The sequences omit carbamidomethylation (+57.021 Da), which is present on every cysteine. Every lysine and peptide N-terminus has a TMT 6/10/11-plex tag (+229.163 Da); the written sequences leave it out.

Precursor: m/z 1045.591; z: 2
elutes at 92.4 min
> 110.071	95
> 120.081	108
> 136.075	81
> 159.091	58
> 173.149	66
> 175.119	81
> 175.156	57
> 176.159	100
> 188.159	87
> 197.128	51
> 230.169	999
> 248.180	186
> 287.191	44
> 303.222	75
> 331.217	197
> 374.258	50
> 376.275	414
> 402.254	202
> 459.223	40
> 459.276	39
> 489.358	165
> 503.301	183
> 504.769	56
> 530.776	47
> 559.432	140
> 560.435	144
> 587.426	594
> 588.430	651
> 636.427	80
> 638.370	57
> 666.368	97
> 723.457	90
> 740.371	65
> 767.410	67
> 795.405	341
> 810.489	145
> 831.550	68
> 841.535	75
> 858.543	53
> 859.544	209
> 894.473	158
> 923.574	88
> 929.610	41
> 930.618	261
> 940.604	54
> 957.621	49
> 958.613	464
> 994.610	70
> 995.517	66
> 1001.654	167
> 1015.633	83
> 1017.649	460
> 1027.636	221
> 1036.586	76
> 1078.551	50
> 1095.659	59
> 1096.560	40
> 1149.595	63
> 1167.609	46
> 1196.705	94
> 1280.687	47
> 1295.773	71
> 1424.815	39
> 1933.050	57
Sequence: TATYEVTTALSSFLK
Reliability: 99%
Mods: only the fixed ones
Matched intensity: 47%
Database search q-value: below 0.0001
Source protein: Interferon-induced very large GTPase 1 (Gvin1, Q80SU7)
Protein positions: 672-686
Species: Mus musculus
Order not shown by the fragments: none
Interpreted peaks:
  120.081 immonium F
  136.075 immonium Y
  230.169 cleaved tag
  303.222 a1
  331.217 b1
  374.258 a2
  376.275 y1
  402.254 b2
  489.358 y2
  503.301 b3
  636.427 y3
  638.370 a4
  666.368 b4
  723.457 y4
  767.410 a5
  795.405 b5
  810.489 y5
  894.473 b6
  923.574 y6
  994.610 y7
  995.517 b7
  1036.586 precursor-18(2+)
  1078.551 b8-18
  1095.659 y8
  1096.560 b8
  1149.595 b9-18
  1167.609 b9
  1196.705 y9
  1280.687 b10
  1295.773 y10
  1424.815 y11

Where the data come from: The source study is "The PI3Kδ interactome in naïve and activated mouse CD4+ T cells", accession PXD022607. Biological source: Mus musculus. Experimental condition: material: CD4+ T cell blasts; extract: streptavidin affinity purification; mixed: p110δ-AviTag vs control pull-down, unstimulated vs TCR-stimulated. enzyme=trypsin. Mass spectrometer Q Exactive Plus, fragmentation HCD.